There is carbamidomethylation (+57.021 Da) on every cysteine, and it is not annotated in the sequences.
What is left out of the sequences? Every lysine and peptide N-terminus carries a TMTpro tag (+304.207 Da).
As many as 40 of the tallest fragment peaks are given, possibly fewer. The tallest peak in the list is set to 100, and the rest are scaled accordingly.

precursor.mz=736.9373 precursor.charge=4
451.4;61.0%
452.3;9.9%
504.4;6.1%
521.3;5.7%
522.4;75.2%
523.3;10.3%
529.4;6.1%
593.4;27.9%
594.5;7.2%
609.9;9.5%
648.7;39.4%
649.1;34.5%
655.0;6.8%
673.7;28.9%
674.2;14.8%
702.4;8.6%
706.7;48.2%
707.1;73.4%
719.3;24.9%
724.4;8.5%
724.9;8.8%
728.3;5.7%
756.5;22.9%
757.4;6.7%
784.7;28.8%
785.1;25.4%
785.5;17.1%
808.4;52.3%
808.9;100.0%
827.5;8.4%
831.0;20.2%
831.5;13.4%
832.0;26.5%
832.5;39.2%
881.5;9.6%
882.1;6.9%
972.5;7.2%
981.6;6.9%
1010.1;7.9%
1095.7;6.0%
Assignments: y1 (451.4), y1 13C (452.3), y2-18 (504.4), y2 (522.4), y2 13C (523.3), y3 (593.4), y3 13C (594.5), b7^2 (702.4), y4 (756.5), y4 13C (757.4), y5 (827.5), b10^2 (831.0), b11^2 (881.5), b13-18^2 (972.5), b13^2 (981.6), b14^2 (1010.1)
Putative peptide: KGFSYLVTGVTTVGVAYAAK - 0.99
Mods: only the fixed ones
Calculated monoisotopic mass: 2943.7255 Da
Explained intensity: 32%
Cleavages seen: 10 of 19
Residues the ladder does not order: K1-V7, T8-V10, T12-V13

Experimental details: Species of origin: Homo sapiens. Recorded for this sample: strain: Ramos; material: cells; extract: streptavidin enrichment of probe-labelled proteins (protein-directed ABPP); method: TMT multiplex, MS3, Orbitrap; multiplexed conditions: DMSO or competitors FWG-1A, FWG-1B, FWG-2A, FWG-2B (50 µM, 3 h) followed by alkyne probes FWG-3A, FWG-3B, FWG-4A, FWG-4B (10 µM, 1 h); fraction: 03. Proteins were cut into peptides with trypsin. Fragmentation = CID. Fragments were measured at unit resolution, so match them within 0.5 m/z.